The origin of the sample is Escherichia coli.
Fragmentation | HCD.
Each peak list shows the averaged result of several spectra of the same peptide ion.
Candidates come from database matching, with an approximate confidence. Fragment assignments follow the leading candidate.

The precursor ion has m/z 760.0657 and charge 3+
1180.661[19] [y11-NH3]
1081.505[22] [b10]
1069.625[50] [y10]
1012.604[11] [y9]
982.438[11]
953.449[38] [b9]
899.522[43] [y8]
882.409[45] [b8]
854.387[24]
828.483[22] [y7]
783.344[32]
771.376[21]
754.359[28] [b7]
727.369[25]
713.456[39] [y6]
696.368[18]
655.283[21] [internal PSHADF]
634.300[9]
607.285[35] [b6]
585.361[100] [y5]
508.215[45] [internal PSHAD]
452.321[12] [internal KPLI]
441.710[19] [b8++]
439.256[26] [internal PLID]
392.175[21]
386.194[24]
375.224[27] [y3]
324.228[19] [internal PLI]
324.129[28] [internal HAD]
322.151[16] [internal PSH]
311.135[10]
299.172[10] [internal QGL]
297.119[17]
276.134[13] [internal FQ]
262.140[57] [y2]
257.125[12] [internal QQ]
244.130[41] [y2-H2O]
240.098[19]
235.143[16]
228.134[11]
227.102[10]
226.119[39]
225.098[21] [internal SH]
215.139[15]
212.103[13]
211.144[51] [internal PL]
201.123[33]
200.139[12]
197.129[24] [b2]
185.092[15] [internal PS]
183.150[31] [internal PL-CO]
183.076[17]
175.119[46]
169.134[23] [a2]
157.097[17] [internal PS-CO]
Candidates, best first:
#1 VPSHADFQAQQGLADKPLIDK [0.99]
Modified residues: none
Calculated monoisotopic mass: 2277.1753 Da
Explained intensity: 69%
Bonds covered: 14 of 20
Protein match: Nickel-binding periplasmic protein (nikA, P33590)
Position in protein: 435-455
Protein's organism: Escherichia coli
Order not shown by the fragments: V1-P2, S3-D6, P17-L18, D20-K21